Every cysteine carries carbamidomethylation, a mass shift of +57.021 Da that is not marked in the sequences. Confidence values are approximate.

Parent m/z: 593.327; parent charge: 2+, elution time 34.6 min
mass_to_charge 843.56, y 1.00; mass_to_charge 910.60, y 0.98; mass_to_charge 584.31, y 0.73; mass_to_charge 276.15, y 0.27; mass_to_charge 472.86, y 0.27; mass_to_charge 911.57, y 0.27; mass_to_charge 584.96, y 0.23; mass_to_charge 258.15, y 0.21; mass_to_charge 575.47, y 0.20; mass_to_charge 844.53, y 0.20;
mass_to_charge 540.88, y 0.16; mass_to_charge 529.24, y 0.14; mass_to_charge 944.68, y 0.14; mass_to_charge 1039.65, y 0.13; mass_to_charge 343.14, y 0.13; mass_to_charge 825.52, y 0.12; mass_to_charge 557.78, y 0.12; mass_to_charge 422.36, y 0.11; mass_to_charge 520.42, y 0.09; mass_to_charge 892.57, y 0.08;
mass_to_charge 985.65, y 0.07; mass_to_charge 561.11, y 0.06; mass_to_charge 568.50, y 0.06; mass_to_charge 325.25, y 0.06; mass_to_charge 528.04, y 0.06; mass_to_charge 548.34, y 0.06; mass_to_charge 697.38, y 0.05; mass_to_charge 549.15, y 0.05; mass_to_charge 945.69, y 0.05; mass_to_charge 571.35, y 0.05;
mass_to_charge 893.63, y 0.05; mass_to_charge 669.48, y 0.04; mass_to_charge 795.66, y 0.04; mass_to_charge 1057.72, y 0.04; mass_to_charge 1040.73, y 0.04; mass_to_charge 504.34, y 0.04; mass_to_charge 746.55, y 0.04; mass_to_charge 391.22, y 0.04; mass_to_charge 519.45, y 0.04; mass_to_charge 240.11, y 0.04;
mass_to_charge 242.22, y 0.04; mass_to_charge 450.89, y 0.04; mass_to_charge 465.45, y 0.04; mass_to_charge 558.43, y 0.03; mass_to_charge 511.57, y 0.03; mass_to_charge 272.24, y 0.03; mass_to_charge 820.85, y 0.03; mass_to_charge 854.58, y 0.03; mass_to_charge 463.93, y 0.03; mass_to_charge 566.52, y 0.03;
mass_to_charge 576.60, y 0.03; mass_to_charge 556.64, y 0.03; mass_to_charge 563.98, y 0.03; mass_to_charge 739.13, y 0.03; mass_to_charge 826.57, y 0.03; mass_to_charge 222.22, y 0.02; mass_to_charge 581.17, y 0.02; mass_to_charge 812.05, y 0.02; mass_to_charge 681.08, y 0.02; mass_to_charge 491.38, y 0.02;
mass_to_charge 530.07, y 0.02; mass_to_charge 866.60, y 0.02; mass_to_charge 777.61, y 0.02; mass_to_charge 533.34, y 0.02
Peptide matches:
#1 AGLTPNKLDEK (prob. 99%)
Calculated mass: 1184.6401 Da | Cleavages seen: 9 of 10 | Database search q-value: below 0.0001 | Organism: Staphylococcus aureus | Precursor neutral mass: 1184.639 Da
Interpreted peaks: 276.15 y2, 391.22 y3, 504.34 y4, 746.55 y6, 843.56 y7, 944.68 y8, 472.86 y8 2+, 1057.72 y9, 557.78 y10 2+, 242.22 b3, 343.14 b4, 795.66 b8, 910.60 b9, 1039.65 b10, 258.15 y2-H2O, 825.52 y7-H2O, 325.25 b4-H2O, 777.61 b8-H2O, 892.57 b9-H2O, 422.36 b5-H2O or y7 2+, 520.42 b10 2+ or y9-H2O 2+, 584.31 p-H2O 2+, 844.53 y7 13C, 911.57 b9 13C, 945.69 y8 13C

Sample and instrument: Sampled organism(s): Staphylococcus aureus subsp. aureus str. Newman. The protein sample was treated with trypsin for digestion. Peptide fragmentation: CID. Low-resolution MS/MS; allow 0.5 m/z on fragment masses.